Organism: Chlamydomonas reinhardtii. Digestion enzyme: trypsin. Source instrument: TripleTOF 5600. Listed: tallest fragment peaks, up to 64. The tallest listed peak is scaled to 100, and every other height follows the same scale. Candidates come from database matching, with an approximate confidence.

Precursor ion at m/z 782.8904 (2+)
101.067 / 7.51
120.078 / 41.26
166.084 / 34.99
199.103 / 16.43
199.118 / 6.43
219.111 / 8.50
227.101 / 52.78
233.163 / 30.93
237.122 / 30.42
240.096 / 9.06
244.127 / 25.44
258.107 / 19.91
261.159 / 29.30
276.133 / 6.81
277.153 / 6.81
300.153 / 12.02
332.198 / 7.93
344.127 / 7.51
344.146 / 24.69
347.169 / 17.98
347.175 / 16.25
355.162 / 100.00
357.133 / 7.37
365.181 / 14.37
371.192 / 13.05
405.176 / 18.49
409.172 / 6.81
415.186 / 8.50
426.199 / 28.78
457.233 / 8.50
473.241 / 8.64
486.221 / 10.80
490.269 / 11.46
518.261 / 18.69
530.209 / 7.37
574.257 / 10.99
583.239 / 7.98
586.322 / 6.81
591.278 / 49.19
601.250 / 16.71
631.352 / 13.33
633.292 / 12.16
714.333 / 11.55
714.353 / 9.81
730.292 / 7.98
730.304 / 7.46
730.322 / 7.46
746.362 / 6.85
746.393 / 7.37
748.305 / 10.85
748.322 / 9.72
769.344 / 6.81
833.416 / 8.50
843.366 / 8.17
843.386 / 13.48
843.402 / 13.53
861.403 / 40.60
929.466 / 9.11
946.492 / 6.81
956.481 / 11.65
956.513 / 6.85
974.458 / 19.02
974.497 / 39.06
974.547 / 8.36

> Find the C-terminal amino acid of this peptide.
The residue is phenylalanine (F).

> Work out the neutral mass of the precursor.
The expression (m/z − 1.00728) × 2 evaluates to 1563.766 Da.

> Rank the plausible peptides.
#1 IFAGELDDLPEQAF	99%

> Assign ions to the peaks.
m/z 355.162: int. PEQ
m/z 591.278: y5
m/z 861.403: b8
m/z 974.497: b9
m/z 166.084: y1
m/z 233.163: a2
m/z 237.122: y2
m/z 261.159: b2
m/z 426.199: int. PEQA
m/z 344.146: int. LDD
m/z 258.107: int. AGE
m/z 518.261: b5
m/z 405.176: int. FAGE
m/z 347.169: y3-H2O
m/z 365.181: y3
m/z 843.386: b8-H2O
m/z 631.352: b6
m/z 371.192: int. AGEL
m/z 956.481: b9-H2O
m/z 490.269: a5
m/z 574.257: y5-NH3
m/z 240.096: int. AGE-H2O
m/z 219.111: y2-H2O
m/z 415.186: int. GELD
m/z 457.233: int. LDDL
m/z 332.198: b3
m/z 746.362: b7
m/z 276.133: int. FAG
m/z 946.492: a9

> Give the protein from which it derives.
ATP synthase subunit beta, chloroplastic (atpB, P06541), residues 451 to 464.